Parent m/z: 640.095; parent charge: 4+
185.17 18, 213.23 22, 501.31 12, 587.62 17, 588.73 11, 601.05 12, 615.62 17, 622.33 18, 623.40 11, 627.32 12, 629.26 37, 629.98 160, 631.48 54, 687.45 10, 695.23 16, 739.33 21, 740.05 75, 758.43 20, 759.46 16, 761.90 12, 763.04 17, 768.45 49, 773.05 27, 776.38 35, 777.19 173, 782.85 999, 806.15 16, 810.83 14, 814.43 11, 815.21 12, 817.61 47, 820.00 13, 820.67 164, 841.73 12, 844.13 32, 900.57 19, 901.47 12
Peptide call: unidentified
Neutral mass: 2556.351 Da

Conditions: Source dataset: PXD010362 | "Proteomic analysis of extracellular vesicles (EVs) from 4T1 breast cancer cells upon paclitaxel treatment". The material is from Mus musculus. Recorded for this sample: strain: 4T1; material: extracellular vesicles; treatment: paclitaxel; time: 72 h; medium: EV-depleted medium with 5% FBS. Spectra were acquired on LTQ Orbitrap Elite. Low-resolution MS/MS; allow 0.5 m/z on fragment masses.